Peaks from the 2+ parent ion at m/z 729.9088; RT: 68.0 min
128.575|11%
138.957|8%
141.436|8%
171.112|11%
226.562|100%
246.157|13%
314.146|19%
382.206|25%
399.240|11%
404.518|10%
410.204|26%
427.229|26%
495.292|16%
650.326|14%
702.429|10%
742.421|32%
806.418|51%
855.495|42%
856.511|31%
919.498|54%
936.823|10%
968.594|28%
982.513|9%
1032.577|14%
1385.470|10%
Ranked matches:
1. LGANAILGVSM[+15.9949]AVAR (strong, 90%)
Error: +0.4 ppm | Bonds covered: 6 of 14
Assignments: 171.112 [b2], 246.157 [y2], 314.146 [GANA internal], 410.204 [b5-NH3], 427.229 [b5], 650.326 [y6], 742.421 [y8-CH4SO], 806.418 [y8], 919.498 [y9], 1032.577 [y10]

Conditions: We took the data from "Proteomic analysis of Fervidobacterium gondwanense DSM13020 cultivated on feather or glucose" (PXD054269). The sample was taken from Fervidobacterium gondwanense DSM 13020. Recorded for this sample: strain: DSM 13020; genome: CP126501. Digestion of the proteins employed trypsin. The instrument used was Orbitrap Exploris 480.